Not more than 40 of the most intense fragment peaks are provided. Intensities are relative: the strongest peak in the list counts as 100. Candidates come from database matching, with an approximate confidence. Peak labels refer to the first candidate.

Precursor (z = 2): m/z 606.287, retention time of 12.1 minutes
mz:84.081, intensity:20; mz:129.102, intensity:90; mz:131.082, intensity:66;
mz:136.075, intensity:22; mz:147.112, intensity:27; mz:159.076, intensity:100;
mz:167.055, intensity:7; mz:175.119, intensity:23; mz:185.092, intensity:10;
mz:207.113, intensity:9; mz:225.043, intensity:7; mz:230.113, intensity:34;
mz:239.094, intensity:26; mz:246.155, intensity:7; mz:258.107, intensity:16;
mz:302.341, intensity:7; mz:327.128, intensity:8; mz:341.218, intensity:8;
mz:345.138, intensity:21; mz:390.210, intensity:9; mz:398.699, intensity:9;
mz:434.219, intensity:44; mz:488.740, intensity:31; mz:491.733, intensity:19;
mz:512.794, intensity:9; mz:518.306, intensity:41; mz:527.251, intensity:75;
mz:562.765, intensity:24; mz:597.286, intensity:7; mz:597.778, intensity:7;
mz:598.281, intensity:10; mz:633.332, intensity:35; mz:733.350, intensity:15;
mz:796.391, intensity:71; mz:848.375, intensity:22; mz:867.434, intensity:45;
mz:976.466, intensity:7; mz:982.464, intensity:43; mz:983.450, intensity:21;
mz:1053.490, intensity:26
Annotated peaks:
* 175.119 = y1+
* 390.210 = y3+
* 518.306 = y4+
* 633.332 = y5+
* 796.391 = y6+
* 398.699 = y6++
* 867.434 = y7+
* 434.219 = y7++
* 982.464 = y8+
* 491.733 = y8++
* 1053.490 = y9+
* 527.251 = y9++
* 562.765 = y10++
* 159.076 = b2+
* 230.113 = b3+
* 345.138 = b4+
* 327.128 = b4-H2O+
* 131.082 = a2+
* 597.286 = prec-H2O++
* 597.778 = prec-NH3++
* 258.107 = AAD internal
* 84.081 = immonium K-NH3
* 136.075 = immonium Y
* 598.281 = prec-NH3++ isotope
ID: SAADAYDKNTR
Reliability: 0.99
Elemental formula: C49H78N16O20; Calculated mass: 1210.5578 Da; Intensity explained: 72%; Bond coverage: 9 of 10; Neutral mass: 1210.559 Da

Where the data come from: Digestion of the proteins employed trypsin.